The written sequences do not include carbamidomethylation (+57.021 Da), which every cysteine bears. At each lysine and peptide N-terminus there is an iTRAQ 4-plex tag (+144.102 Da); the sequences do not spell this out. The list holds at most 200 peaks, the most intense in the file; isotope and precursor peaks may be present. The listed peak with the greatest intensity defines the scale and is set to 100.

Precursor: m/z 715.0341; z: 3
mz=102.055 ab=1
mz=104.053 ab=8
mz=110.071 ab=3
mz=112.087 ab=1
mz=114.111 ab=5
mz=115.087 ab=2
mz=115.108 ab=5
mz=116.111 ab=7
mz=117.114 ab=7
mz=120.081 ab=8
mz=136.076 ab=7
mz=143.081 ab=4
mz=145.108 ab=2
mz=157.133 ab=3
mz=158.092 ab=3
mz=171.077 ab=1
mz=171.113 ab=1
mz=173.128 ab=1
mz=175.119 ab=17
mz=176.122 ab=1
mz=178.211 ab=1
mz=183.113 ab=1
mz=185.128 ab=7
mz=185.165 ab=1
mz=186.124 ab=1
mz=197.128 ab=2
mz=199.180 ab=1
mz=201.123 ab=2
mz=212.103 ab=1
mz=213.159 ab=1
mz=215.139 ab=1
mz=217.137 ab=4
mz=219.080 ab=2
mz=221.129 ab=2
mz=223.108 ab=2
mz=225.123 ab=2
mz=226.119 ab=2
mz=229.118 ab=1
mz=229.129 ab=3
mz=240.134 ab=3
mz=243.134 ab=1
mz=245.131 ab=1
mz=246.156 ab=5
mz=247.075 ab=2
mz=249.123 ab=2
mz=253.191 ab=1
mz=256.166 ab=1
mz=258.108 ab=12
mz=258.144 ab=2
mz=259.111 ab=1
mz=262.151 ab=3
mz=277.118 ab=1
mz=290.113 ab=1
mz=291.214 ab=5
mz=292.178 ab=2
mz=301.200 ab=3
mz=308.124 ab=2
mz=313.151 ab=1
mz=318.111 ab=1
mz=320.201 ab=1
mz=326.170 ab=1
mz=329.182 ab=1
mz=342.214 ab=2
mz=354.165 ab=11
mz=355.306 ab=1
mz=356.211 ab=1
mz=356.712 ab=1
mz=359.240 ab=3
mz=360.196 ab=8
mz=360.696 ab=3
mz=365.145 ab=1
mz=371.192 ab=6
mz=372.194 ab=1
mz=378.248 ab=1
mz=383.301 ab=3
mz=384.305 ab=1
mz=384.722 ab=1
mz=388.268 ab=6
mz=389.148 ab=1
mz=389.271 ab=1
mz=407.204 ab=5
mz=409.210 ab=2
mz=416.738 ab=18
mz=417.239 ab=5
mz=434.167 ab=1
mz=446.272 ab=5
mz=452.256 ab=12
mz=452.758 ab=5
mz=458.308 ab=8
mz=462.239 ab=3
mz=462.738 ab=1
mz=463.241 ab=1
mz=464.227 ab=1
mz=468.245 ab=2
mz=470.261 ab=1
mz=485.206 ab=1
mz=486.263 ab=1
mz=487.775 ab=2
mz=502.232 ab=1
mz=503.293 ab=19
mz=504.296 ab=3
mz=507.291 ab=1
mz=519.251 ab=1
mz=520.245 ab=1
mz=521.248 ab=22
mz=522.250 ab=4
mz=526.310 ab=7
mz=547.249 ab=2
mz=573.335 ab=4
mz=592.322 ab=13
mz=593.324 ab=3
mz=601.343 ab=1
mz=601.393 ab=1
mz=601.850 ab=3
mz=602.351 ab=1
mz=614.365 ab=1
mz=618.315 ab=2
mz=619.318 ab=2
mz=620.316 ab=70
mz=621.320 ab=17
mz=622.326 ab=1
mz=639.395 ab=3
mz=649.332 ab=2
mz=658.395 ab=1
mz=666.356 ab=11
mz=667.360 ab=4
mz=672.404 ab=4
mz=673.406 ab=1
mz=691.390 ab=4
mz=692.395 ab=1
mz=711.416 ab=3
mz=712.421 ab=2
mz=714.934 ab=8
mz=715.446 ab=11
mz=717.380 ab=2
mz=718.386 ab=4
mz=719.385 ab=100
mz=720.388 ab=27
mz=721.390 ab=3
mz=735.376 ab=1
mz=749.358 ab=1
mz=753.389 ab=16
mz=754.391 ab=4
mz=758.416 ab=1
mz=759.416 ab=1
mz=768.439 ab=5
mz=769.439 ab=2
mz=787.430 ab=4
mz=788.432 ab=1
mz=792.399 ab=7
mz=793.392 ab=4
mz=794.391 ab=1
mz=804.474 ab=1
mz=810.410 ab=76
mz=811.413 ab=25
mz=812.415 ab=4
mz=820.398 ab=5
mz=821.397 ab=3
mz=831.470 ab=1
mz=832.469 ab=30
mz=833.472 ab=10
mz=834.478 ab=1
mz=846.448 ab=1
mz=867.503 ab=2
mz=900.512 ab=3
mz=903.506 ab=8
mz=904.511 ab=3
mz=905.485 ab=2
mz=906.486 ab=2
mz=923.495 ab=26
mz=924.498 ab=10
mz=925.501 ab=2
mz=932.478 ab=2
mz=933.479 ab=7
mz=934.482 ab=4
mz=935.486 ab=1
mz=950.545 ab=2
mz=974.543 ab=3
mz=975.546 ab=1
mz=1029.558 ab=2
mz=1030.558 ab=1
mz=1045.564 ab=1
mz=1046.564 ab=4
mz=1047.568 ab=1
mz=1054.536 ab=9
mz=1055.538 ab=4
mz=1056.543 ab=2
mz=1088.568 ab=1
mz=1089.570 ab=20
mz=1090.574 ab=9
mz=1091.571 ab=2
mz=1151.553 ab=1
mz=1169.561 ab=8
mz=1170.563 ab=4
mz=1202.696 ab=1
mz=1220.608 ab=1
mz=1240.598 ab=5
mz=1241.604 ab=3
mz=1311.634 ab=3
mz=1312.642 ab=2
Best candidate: FDGGVVIAADMLGSYGSLAR
How sure: high
Modified residues: only the fixed ones | Chemical formula: C92[13C]3H151N24[15N]O29S | Intensity explained: 74% | Taxon: Mus musculus | Precursor neutral mass: 2142.080 Da | Order not shown by the fragments: none
Interpreted peaks: 175.12 y1 | 246.16 y2 | 359.24 y3 | 446.27 y4 | 503.29 y5 | 666.36 y6 | 753.39 y7 | 810.41 y8 | 923.50 y9 | 1054.54 y10 | 1169.56 y11 | 1240.60 y12 | 1311.63 y13 | 292.18 b1 | 407.20 b2 | 464.23 b3 | 521.25 b4 | 620.32 b5 | 719.39 b6 | 832.47 b7 | 903.51 b8 | 974.54 b9 | 1089.57 b10 | 1220.61 b11 | 158.09 y1-NH3 | 229.13 y2-NH3 | 342.21 y3-NH3 | 486.26 y5-NH3 | 649.33 y6-NH3 | 735.38 y7-H2O | 792.40 y8-H2O | 905.49 y9-H2O | 1151.55 y11-H2O | 592.32 a5 | 691.39 a6 | 804.47 a7 | 115.09 int. AA-CO | 143.08 int. AA | 157.13 int. IA-CO | 171.11 int. LG | 173.13 int. SL-CO | 183.11 int. SL-H2O | 185.13 int. IA | 185.17 int. VI-CO | 201.12 int. SL | 213.16 int. VI | 217.14 int. ML-CO | 219.08 int. DM-CO | 240.13 int. LGS-H2O | 245.13 int. ML | 247.08 int. DM | 256.17 int. GVV | 258.11 int. AAD | 258.14 int. LGS | 290.11 int. GSY-H2O | 308.12 int. GSY | 318.11 int. ADM | 329.18 int. GSLA | 365.15 int. GSYG | 371.19 int. IAAD | 389.15 int. AADM | 104.05 imm M | 112.09 imm R-NH3 | 120.08 imm F | 136.08 imm Y | 145.11 intact tag | 114.11 reporter ion | 115.11 reporter ion | 116.11 reporter ion | 117.11 reporter ion | 176.12 y1+i | 259.11 int. AAD+i | 372.19 int. IAAD+i | 504.30 y5+i | 522.25 b4+i | 593.32 a5+i | 621.32 b5+i | 622.33 b5+2i | 667.36 y6+i | 692.40 a6+i | 720.39 b6+i | 721.39 b6+2i | 754.39 y7+i | 811.41 y8+i | 812.42 y8+2i | 833.47 b7+i | 834.48 b7+2i | 904.51 b8+i | 906.49 y9-H2O+i | 924.50 y9+i | 925.50 y9+2i | 975.55 b9+i | 1055.54 y10+i | 1056.54 y10+2i | 1090.57 b10+i | 1091.57 b10+2i | 1170.56 y11+i | 1241.60 y12+i | 1312.64 y13+i

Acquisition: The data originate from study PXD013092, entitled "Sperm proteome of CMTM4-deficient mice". Organism(s): Mus musculus. Conditions of this sample: material: sperm; itraq mix: Cmtm4 knockout and wild type. The protease used was trypsin. What were the spectra measured on? Q Exactive.